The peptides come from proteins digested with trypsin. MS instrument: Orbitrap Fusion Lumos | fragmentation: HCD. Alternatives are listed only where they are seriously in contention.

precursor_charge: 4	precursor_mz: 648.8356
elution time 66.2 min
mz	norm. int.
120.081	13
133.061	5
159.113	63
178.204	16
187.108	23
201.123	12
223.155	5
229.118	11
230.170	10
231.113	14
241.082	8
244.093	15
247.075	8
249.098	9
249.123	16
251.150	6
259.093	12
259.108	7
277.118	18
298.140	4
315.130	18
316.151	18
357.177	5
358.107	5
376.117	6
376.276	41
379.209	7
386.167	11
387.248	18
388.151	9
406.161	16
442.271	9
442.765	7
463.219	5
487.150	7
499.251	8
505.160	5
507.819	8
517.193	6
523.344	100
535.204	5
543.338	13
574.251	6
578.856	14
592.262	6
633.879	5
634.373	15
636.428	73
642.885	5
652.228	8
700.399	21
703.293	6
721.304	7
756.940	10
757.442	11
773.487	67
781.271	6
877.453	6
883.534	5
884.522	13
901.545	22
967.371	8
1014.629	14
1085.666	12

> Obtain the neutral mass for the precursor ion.
With 1.00728 as the proton mass, (m/z − 1.00728) × 4 = 2591.313 Da.

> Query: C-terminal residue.
That is lysine (K).

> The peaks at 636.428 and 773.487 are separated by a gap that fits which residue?
Between the peaks lies a gap of 137.059, matching histidine (H), for which the residue mass is 137.059.

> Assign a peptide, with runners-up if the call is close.
SVEFEEMDILDQAALQHLFK(tmt)
Match confidence: secure, 99%

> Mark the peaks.
523.344	y2
636.428	y3
773.487	y4
159.113	a2
376.276	y1
187.108	b2
901.545	y5
700.399	y10²⁺
316.151	b3
315.130	int. DQA
277.118	int. EF
387.248	y4²⁺
249.123	int. EF-CO
406.161	int. EFE
634.373	y9-NH3²⁺
244.093	int. DQ
1014.629	y6
578.856	y8²⁺
120.081	imm(F)
884.522	y5-NH3
543.338	y7²⁺
259.093	int. EE
201.123	int. VE-CO
1085.666	y7
386.167	int. DQAA
229.118	int. VE
757.442	y11²⁺ M+1
756.940	y11²⁺
230.170	cleaved tag
388.151	int. EFE-H2O
241.082	int. EE-H2O
967.371	b8
507.819	y6²⁺
247.075	int. MD
259.108	int. EF-H2O
721.304	b6
442.765	y5-NH3²⁺
379.209	int. LQH
574.251	b5-H2O
703.293	b6-H2O
376.117	int. EMD
251.150	int. HL
592.262	b5
642.885	y9²⁺
223.155	int. HL-CO
358.107	int. EMD-H2O
535.204	int. EFEE
357.177	int. LDQ
505.160	int. EEMD
463.219	b4
298.140	b3-H2O

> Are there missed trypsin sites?
No site was missed.

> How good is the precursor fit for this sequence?
Taking 648.8359 as the calculated m/z, the error equals -0.4 ppm.

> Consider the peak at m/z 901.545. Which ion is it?
It is y5 at m/z 901.545: the last 5 residues (QHLFK), charge 1+.

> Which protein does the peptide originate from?
UDP-glucose 4-epimerase (Gale, Q8R059), residues 58 to 77.